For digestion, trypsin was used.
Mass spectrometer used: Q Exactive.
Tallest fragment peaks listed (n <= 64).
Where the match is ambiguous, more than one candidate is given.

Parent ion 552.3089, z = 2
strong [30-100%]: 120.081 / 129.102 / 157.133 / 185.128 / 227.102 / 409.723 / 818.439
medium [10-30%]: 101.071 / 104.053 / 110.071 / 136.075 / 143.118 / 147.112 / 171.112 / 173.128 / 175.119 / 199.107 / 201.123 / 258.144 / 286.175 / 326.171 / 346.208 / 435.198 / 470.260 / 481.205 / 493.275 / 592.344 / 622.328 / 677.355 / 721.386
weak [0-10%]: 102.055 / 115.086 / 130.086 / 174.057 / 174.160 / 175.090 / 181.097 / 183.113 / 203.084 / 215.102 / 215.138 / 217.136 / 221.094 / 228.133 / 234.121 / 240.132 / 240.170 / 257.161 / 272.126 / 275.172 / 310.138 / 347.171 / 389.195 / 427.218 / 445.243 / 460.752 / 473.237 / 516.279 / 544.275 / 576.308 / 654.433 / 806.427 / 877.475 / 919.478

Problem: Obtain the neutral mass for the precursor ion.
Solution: The calculation (m/z − 1.00728) × 2 returns 1102.603 Da.

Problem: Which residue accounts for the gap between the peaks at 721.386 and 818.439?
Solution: A difference of 97.053 is observed; it matches proline (P), residue mass 97.053.

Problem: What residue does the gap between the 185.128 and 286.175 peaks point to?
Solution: Spacing 101.047 -> threonine (T), residue mass 101.048.

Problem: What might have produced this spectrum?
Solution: ALTPEVFAQK (confidence 0.99)

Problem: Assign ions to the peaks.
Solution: 101.071 = imm(Q); 102.055 = imm(E); 120.081 = imm(F); 129.102 = y1-H2O; 130.086 = y1-NH3; 147.112 = y1; 157.133 = a2; 171.112 = int TP-CO; 181.097 = int TP-H2O; 185.128 = b2; 199.107 = int TP; 215.138 = int LT; 227.102 = int PE; 257.161 = y2-H2O; 258.144 = y2-NH3; 275.172 = y2; 286.175 = b3; 326.171 = int PEV; 346.208 = y3; 347.171 = int FAQ; 409.723 = y7 2+; 427.218 = int TPEV; 473.237 = int PEVF; 493.275 = y4; 544.275 = int PEVFA; 592.344 = y5; 721.386 = y6; 818.439 = y7; 919.478 = y8

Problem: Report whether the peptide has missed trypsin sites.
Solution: None.

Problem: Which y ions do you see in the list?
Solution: y1, y2, y3, y4, y5, y6, y7 and y8.

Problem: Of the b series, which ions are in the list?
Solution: b2 and b3.